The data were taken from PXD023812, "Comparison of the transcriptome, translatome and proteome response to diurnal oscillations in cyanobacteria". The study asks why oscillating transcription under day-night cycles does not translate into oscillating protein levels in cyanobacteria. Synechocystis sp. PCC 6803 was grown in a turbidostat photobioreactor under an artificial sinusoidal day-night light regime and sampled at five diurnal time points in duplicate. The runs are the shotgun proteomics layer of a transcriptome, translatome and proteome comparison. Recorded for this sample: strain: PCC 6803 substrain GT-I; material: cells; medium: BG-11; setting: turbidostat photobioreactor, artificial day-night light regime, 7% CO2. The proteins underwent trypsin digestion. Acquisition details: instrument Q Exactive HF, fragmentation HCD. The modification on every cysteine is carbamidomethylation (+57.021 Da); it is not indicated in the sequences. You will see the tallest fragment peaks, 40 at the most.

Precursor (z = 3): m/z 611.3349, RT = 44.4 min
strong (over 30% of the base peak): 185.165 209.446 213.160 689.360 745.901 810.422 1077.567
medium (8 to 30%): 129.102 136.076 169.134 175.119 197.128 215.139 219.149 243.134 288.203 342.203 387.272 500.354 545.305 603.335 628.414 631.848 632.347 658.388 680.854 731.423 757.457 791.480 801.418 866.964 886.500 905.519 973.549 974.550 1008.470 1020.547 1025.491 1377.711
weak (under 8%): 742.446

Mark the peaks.
- immonium Y, 136.076
- y1, 175.119
- a2, 185.165
- b2, 213.160
- int. LE-CO, 215.139
- int. LE, 243.134
- y2, 288.203
- b3, 342.203
- y3, 387.272
- y4, 500.354
- y10 2+, 603.335
- y5, 628.414
- y11 2+, 631.848
- y11 2+ 13C, 632.347
- y12 2+, 689.360
- y13 2+, 745.901
- y6, 791.480
- y14-H2O 2+, 801.418
- y14 2+, 810.422
- y15 2+, 866.964
- y7, 905.519
- y8, 1020.547
- y9, 1077.567
- y12, 1377.711

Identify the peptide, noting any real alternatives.
VLEIN[Deamidated]GKGDNYQLVLR
Estimated probability: 98%

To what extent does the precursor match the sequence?
Calculation gives m/z 611.3353, hence an error of -0.6 ppm.

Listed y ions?
y1, y2, y3, y4, y5, y6, y7, y8, y9, y10, y11, y12, y13, y14 and y15.

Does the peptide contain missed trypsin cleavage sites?
The chain stayed uncut after K7, which makes 1.